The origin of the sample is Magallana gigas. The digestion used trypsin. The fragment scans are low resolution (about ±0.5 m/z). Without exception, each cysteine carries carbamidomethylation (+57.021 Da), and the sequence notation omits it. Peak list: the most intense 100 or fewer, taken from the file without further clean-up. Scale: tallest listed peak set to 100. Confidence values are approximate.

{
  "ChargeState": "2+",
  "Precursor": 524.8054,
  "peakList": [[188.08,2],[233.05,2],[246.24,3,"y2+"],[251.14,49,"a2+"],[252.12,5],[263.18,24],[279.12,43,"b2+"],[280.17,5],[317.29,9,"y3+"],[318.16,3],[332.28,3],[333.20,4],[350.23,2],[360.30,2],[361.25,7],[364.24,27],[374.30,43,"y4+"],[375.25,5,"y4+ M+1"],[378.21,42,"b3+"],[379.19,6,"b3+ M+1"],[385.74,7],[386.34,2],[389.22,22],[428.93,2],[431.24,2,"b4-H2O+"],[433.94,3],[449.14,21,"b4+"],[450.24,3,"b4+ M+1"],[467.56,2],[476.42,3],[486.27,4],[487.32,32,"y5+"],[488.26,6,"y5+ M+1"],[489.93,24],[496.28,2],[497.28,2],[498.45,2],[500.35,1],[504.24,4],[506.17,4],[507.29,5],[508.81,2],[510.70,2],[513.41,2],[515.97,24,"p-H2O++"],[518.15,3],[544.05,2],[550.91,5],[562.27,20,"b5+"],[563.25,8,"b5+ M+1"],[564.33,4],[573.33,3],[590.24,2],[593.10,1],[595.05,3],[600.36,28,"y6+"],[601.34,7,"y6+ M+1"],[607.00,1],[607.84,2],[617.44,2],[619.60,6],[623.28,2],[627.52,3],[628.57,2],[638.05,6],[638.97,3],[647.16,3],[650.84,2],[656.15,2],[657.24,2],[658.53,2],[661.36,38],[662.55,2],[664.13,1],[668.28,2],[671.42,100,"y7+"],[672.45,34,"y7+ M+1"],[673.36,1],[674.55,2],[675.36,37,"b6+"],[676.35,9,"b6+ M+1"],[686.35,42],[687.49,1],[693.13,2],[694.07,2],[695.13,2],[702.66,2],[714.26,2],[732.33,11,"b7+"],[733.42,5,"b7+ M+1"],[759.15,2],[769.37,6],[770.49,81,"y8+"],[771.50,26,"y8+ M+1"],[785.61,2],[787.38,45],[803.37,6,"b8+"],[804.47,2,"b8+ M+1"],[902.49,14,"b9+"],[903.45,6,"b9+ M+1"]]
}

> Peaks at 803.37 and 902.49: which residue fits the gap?
For a gap of 99.12, the match is valine (V), with residue mass 99.07.

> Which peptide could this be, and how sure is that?
DYVALLGAVK
Chance of being right: 0.99